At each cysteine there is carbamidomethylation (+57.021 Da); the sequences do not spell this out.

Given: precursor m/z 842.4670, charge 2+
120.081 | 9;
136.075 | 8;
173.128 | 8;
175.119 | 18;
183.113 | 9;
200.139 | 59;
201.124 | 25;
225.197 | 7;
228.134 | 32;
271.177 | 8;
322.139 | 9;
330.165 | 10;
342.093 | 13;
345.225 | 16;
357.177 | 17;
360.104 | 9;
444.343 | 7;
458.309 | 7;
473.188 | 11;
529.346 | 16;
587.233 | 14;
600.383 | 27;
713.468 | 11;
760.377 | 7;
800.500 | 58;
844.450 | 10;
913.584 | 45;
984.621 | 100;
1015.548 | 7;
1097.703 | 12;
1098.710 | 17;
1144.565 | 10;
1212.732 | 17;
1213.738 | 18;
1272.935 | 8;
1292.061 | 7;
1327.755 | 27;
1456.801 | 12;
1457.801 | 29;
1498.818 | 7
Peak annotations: 173.13 int. LS-CO; 175.12 y1; 183.11 int. LS-H2O; 200.14 a2; 201.12 int. LS; 228.13 b2; 271.18 y2-NH3; 342.09 int. EDD-H2O; 345.23 y3; 357.18 b3; 360.10 int. EDD; 458.31 y4; 473.19 int. LEDD; 529.35 y5; 587.23 b5; 600.38 y6; 713.47 y7; 800.50 y8; 913.58 y9; 984.62 y10; 1097.70 y11; 1212.73 y12; 1213.74 y12 isotope; 1327.76 y13; 1456.80 y14
Possible identities:
1. NLEDDIALSLAAIGIR [almost certain]
Share of listed intensity explained: 80%

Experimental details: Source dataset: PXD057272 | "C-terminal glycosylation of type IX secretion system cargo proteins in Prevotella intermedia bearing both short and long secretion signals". The specimen is from Prevotella intermedia ATCC 25611 = DSM 20706. Experimental condition: strain: ATCC 25611; medium: brain-heart infusion and tryptic soy broth with hemin, vitamin K and cysteine; time: 24 h growth. Cleaved with trypsin. Instrument: Orbitrap Fusion Lumos.